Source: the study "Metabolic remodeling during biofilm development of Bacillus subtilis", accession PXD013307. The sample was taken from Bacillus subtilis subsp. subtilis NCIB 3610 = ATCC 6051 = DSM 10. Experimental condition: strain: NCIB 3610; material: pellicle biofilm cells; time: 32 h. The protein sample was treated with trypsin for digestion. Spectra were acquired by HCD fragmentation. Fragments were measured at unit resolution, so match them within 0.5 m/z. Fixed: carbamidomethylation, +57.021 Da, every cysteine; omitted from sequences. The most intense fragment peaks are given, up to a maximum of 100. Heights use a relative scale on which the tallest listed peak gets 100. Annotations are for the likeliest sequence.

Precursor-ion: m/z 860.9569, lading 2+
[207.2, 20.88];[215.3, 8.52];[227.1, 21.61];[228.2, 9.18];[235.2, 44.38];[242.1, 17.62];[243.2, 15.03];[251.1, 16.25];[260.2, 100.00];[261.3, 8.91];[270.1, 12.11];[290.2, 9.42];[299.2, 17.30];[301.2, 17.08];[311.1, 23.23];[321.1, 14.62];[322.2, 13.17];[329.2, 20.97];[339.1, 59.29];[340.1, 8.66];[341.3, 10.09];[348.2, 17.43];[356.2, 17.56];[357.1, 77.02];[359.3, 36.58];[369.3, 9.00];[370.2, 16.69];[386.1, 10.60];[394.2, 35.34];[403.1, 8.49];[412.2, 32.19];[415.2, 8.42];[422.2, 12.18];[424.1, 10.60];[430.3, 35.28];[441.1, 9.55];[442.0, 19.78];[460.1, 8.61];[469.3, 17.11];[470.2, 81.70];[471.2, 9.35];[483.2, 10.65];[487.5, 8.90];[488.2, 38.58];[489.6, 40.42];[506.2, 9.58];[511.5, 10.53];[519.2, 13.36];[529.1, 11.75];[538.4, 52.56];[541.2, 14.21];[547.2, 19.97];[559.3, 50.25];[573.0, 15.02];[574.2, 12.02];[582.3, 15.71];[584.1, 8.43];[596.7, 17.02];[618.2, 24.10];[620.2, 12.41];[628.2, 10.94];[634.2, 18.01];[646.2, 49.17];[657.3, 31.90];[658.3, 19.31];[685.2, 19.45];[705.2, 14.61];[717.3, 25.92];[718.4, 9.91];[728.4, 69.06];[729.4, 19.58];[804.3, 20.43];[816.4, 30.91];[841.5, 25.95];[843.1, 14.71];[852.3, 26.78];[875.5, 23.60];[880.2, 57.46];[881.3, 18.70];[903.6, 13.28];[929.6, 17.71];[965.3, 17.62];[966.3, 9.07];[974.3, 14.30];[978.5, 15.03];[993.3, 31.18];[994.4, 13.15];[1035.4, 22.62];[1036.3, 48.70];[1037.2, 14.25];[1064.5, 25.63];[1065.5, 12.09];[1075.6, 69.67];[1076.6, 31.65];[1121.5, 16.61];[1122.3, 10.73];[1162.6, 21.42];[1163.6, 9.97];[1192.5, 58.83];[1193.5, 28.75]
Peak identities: 242.1 -> a3 or y2-H2O, 260.2 -> y2, 270.1 -> b3, 339.1 -> b4-H2O, 357.1 -> b4, 359.3 -> y3, 430.3 -> y4, 460.1 -> a5, 470.2 -> b5-H2O, 488.2 -> b5, 489.6 -> y10 2+, 538.4 -> y11 2+, 541.2 -> b6-H2O, 559.3 -> b6, 628.2 -> b7-H2O, 646.2 -> b7, 657.3 -> y7, 728.4 -> y8, 729.4 -> y8 13C, 841.5 -> y9, 880.2 -> b9, 881.3 -> b9 13C, 978.5 -> y10, 993.3 -> b10, 994.4 -> b10 13C, 1064.5 -> b11, 1065.5 -> b11 13C, 1075.6 -> y11, 1076.6 -> y11 13C, 1121.5 -> b12, 1122.3 -> b12 13C, 1162.6 -> y12, 1163.6 -> y12 13C, 1192.5 -> b13, 1193.5 -> b13 13C
First choice: [Gln->pyro-Glu]-QGTSMASPHIAGAVAVIK (high)
Molecular formula: C75H125N21O23S
Matched intensity: 54%
Measured neutral mass: 1719.899 Da
Residues whose order the peaks leave open: Q1-T3, I17-K18